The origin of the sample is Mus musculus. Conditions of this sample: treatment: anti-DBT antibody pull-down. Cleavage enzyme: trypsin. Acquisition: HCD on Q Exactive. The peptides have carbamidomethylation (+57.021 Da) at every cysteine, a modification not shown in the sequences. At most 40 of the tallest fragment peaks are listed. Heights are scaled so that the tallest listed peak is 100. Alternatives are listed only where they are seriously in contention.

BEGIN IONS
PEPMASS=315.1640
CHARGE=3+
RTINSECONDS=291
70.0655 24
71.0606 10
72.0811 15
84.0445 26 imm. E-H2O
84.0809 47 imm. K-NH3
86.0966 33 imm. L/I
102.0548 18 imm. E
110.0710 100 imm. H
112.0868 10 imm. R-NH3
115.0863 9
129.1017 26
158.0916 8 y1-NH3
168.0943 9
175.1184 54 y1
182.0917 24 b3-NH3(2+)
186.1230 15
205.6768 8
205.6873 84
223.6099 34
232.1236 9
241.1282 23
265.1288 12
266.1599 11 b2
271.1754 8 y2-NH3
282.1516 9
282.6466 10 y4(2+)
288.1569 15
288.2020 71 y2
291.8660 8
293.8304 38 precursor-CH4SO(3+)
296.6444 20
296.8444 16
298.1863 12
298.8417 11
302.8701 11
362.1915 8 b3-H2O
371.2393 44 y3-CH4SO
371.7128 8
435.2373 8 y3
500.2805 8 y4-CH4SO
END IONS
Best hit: HKNEM(+15.99)LR [0.99]
Formula: C38H66N14O12S; Calculated monoisotopic mass: 942.4705 Da; Precursor error: -0.4 ppm; Explained intensity: 58%; Bond coverage: 5 of 6; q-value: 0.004; From protein: ATPase family AAA domain-containing protein 3A (Atad3a, Q925I1); Location: 181-187; Protein's organism: Mus musculus; Neutral mass: 942.470 Da; Order taken from the database: H1-K2